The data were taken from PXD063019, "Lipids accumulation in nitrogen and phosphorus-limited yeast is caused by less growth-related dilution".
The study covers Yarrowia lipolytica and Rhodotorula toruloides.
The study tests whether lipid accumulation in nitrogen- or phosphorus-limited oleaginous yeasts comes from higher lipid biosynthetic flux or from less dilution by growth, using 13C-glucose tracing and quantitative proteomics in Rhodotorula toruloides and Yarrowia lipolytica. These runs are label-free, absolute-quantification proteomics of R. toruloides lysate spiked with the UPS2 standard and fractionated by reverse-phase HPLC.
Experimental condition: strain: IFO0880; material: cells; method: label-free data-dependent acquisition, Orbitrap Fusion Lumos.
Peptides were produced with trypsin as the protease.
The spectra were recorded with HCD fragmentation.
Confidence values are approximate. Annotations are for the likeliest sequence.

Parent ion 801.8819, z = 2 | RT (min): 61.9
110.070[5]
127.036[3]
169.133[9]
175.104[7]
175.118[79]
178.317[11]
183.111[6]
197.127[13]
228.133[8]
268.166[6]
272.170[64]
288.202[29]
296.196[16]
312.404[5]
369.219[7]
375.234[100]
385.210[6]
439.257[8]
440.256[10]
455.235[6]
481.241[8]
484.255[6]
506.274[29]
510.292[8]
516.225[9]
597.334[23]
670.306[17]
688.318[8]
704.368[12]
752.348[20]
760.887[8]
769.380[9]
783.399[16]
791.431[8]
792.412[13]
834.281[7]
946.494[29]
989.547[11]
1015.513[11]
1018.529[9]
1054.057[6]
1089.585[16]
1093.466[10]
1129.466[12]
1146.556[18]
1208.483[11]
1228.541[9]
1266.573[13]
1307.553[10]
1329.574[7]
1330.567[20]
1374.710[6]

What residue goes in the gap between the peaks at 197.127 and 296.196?
They sit 99.069 apart, and that matches valine (V) (residue mass 99.068).

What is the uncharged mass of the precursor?
1601.749 Da, from (m/z − 1.00728) × 2.

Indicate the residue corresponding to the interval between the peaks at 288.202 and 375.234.
The spacing of 87.032 matches serine (S), whose residue mass is 87.032.

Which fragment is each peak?
y1 175.118
y2 288.202
y3 375.234
y4 506.274
y9 1093.466
y10 1208.483
y11 1307.553
y13++ 752.348
b2 197.127
b3 296.196
b5 510.292
b7 704.368
b9 946.494
b11 1228.541
a2 169.133
immonium H 110.070

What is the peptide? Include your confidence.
{"VPVVDGHLEC[Trioxidation]MSIR": "probable, 90%"}

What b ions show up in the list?
b2, b3, b5, b7, b9 and b11.

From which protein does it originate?
Aspartate-semialdehyde dehydrogenase (Rt10032_c02g1146, A0A511K9X4, Rhodotorula toruloides), residues 248 to 261; number of other genes with the same peptide: 2.